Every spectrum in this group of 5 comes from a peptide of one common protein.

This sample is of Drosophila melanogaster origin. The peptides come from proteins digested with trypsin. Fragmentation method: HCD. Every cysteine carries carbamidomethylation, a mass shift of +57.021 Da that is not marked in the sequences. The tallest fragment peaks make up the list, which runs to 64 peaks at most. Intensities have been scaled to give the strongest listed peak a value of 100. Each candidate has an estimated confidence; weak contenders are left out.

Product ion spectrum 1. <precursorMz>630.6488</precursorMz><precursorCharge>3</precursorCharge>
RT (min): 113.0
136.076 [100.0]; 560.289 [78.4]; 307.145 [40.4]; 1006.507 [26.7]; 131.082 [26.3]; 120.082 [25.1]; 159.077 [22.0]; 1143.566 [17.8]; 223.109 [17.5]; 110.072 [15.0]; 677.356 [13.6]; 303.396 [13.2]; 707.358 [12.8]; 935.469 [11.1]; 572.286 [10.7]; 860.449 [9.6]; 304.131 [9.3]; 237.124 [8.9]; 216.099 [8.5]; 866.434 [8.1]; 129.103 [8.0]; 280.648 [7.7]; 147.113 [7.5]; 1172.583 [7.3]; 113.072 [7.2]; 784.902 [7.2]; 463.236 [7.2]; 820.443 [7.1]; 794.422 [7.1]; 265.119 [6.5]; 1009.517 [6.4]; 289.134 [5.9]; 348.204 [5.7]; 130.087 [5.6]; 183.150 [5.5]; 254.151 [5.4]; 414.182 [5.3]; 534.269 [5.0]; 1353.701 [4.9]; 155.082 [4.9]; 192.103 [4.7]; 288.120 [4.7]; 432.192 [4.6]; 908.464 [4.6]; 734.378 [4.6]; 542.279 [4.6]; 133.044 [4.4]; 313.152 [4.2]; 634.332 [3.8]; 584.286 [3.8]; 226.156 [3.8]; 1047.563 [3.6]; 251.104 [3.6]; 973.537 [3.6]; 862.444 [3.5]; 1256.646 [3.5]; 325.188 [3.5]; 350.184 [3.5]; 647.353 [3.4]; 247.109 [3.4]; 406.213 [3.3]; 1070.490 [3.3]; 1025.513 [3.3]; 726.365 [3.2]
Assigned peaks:
- y1, 147.113
- y2, 307.145
- y3, 406.213
- y4, 463.236
- y5, 560.289
- y5^2+, 280.648
- y6, 707.358
- y7, 820.443
- y8, 935.469
- y9, 1006.507
- y10, 1143.566
- y10^2+, 572.286
- y11, 1256.646
- y12, 1353.701
- y12^2+, 677.356
- y13^2+, 734.378
- y14^2+, 784.902
- y15^2+, 866.434
- b2, 159.077
- b10, 1070.490
- y1-18, 129.103
- y1-17, 130.087
- y2-18, 289.134
- b3-18, 304.131
- a2, 131.082
- internal PG, 155.082
- internal TN, 216.099
- internal SY-28, 223.109
- internal YT-28, 237.124
- internal YT-18, 247.109
- internal SY, 251.104
- internal PGV, 254.151
- internal YT, 265.119
- internal TNP, 313.152
- internal NPL, 325.188
- internal PLH, 348.204
- internal PGVC, 414.182
- internal PLHAD, 534.269
- internal PLHADL, 647.353
- imm H, 110.072
- imm F, 120.082
- imm C(cam), 133.044
- imm Y, 136.076
Plausible peptides:
  ASYTNPLHADLFPGVCK: near certain, 99%

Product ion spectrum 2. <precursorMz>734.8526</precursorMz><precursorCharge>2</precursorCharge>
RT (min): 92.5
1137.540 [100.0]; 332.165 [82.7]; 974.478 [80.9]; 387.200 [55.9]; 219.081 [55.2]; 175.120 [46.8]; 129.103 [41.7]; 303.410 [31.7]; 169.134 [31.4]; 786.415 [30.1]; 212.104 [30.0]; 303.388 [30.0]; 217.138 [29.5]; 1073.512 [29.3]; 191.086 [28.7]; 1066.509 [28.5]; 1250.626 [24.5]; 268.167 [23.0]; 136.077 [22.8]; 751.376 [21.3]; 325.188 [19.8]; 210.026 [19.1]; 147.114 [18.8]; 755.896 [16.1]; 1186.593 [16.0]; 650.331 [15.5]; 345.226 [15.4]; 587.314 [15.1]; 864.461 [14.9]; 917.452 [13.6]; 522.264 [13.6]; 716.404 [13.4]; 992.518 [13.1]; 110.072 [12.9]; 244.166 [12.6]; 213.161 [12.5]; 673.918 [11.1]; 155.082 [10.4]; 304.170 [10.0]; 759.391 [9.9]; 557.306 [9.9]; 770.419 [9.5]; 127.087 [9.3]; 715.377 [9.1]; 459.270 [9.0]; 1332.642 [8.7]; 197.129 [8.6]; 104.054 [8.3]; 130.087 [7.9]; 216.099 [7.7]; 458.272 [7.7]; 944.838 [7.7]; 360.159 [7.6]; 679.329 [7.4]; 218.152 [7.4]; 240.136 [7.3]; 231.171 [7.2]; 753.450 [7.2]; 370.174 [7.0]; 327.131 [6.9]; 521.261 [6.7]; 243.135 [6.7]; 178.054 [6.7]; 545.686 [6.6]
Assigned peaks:
- y1, 175.120
- y3, 387.200
- y5, 587.314
- y6, 715.377
- y7, 786.415
- y8, 917.452
- y9, 974.478
- y10, 1137.540
- y11, 1250.626
- b2, 219.081
- b3, 332.165
- y3-17, 370.174
- b2-64, 155.082
- b3-64, 268.167
- a2, 191.086
- a3, 304.170
- internal QS, 216.099
- imm M, 104.054
- imm Y, 136.077
Plausible peptides:
  M(ox)ALYGMAQSIPDR: near certain, 99%

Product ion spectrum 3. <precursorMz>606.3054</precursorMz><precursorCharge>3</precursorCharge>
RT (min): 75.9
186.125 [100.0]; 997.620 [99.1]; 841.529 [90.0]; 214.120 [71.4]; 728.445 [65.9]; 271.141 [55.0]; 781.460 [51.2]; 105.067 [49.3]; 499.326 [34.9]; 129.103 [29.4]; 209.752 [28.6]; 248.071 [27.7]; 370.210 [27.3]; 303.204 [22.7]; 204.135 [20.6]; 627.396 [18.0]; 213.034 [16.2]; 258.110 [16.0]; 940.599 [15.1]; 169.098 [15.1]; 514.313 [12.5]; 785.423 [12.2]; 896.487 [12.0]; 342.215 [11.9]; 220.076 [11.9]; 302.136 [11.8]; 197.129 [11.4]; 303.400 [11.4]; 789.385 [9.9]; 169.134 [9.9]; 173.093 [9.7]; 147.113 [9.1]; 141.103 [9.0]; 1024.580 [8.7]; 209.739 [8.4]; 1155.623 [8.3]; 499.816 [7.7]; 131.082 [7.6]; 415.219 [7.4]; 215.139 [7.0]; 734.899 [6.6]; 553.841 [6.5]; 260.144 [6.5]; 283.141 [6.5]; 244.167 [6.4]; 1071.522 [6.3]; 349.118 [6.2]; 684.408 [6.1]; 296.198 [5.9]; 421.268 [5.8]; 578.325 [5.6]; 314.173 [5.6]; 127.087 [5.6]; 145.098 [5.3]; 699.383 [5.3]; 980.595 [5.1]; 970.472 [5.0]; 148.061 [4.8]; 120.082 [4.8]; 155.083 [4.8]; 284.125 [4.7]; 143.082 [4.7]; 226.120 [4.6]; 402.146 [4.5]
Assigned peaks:
- y1, 147.113
- y2, 204.135
- y3, 303.204
- y5, 499.326
- y7, 684.408
- y8, 781.460
- y9, 896.487
- y10, 1024.580
- y11, 1155.623
- y13^2+, 699.383
- y14^2+, 734.899
- y15^2+, 785.423
- b2, 248.071
- b3, 349.118
- y1-18, 129.103
- y2-18, 186.125
- b4-18, 402.146
- a2, 220.076
- internal PGQ, 283.141
- internal TAE-18, 284.125
- internal PVV, 296.198
- internal TAE, 302.136
- internal AEI, 314.173
- internal TAEI, 415.219
Plausible peptides:
  SCTAEIMKDPGQPVVGK: near certain, 99%
Probably co-isolated: NVGVITLNRPK, charge 2, m/z 605.87; its peaks: b2 214.120, y2 244.167, b3 271.141, b4 370.210, y4 514.313, y5 627.396, y6 728.445, y7 841.529, y8 940.599, y9 997.620

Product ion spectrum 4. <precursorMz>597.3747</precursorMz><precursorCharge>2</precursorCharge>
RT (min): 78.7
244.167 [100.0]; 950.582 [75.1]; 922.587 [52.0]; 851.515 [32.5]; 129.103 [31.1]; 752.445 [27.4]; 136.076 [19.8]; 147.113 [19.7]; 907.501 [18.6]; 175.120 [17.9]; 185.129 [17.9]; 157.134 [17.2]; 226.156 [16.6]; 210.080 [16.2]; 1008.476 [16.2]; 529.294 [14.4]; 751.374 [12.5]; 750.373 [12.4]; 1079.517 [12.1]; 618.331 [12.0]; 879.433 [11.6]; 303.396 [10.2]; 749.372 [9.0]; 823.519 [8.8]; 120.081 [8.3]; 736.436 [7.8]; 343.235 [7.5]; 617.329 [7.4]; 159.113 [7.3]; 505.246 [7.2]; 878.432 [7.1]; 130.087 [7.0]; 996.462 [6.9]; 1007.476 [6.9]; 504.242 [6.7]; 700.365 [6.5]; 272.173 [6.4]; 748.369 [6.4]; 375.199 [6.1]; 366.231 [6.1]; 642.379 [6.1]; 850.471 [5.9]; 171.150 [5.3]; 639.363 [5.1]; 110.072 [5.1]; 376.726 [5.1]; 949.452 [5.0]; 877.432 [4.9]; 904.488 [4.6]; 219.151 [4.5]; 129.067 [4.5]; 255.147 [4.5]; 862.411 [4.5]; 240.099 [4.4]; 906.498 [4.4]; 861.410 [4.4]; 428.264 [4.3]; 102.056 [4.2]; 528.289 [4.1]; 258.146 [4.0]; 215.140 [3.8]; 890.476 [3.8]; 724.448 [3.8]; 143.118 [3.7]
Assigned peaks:
- y1, 147.113
- y2, 244.167
- y3, 343.235
- y8, 922.587
- b4, 428.264
- b6, 639.363
- b7, 752.445
- b7^2+, 376.726
- b8, 851.515
- b9, 950.582
- y1-18, 129.103
- y1-17, 130.087
- y2-18, 226.156
- a2, 143.118
- a7, 724.448
- a8, 823.519
- internal IT, 215.140
Plausible peptides:
  GITRPNIVVPK: near certain, 99%

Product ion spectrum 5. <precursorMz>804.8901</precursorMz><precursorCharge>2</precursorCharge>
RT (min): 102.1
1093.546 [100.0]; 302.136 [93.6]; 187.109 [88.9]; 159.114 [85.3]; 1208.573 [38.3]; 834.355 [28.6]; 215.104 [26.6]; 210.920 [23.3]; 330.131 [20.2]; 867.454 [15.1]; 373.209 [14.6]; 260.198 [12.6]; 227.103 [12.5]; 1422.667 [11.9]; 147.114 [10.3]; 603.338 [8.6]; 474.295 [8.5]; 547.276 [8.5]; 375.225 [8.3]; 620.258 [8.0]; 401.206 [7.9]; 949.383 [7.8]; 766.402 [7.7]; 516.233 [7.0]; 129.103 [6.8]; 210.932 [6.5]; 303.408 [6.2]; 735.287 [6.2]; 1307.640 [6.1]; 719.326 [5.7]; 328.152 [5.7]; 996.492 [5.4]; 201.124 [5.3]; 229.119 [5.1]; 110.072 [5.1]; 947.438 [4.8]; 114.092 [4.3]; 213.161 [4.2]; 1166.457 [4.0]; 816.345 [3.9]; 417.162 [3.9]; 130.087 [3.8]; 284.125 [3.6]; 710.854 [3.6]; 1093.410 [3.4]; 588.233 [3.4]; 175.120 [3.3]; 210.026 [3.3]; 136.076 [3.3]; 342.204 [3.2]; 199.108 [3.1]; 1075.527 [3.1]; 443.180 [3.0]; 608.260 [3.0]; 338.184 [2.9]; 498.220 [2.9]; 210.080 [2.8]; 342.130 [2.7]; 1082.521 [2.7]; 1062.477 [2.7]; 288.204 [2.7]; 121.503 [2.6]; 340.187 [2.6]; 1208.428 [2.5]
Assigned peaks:
- y1, 147.114
- y2, 260.198
- y3, 375.225
- y4, 474.295
- y5, 603.338
- y6, 766.402
- y7, 867.454
- y8, 996.492
- y9, 1093.546
- y9^2+, 547.276
- y10, 1208.573
- y11, 1307.640
- y12, 1422.667
- b2, 187.109
- b3, 302.136
- b4, 401.206
- b5, 516.233
- y1-18, 129.103
- y1-17, 130.087
- y9-18, 1075.527
- b3-18, 284.125
- b5-18, 498.220
- a2, 159.114
- a4, 373.209
- internal PE-28, 199.108
- internal EV-28, 201.124
- internal VD, 215.104
- internal PE, 227.103
- internal EV, 229.119
- internal PET, 328.152
- internal DVD, 330.131
- internal DPE, 342.130
- internal DPET, 443.180
- internal PETYE, 620.258
- internal PETYEV, 719.326
- imm Y, 136.076
Plausible peptides:
  SVDVDPETYEVDIK: near certain, 99%

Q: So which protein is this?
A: Sphingosine-1-phosphate lyase (Sply, Q9V7Y2).

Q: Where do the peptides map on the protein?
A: ASYTNPLHADLFPGVCK (155-171), GITRPNIVVPK (218-228), SVDVDPETYEVDIK (247-260), SCTAEIMKDPGQPVVGK (495-511), MALYGMAQSIPDR (512-524).

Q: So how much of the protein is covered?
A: Covered: 72 of 545 residues = 13%.